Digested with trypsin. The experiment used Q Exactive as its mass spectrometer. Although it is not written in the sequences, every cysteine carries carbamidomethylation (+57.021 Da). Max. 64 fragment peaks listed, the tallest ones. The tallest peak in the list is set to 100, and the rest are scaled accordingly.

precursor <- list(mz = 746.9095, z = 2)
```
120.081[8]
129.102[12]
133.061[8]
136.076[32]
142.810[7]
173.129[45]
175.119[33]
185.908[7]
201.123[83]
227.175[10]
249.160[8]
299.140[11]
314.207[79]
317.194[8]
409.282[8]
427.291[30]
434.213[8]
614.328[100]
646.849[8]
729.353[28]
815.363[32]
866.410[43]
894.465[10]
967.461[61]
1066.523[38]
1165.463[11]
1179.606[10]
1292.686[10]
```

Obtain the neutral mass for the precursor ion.
From (m/z − 1.00728) × 2 we get 1491.804 Da.

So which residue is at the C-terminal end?
Arginine, R.

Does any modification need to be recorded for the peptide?
Nope.

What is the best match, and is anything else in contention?
  TVLLVTHDPAEAAR | 99%

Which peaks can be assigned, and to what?
a2 = 173.129; y1 = 175.119; b2 = 201.123; int(LL) = 227.175; b3 = 314.207; y3 = 317.194; b4-H2O = 409.282; b4 = 427.291; y6 = 614.328; y12++ = 646.849; y7 = 729.353; y8 = 866.410; y9 = 967.461; y10 = 1066.523; y11 = 1179.606; y12 = 1292.686

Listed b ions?
b2, b3 and b4.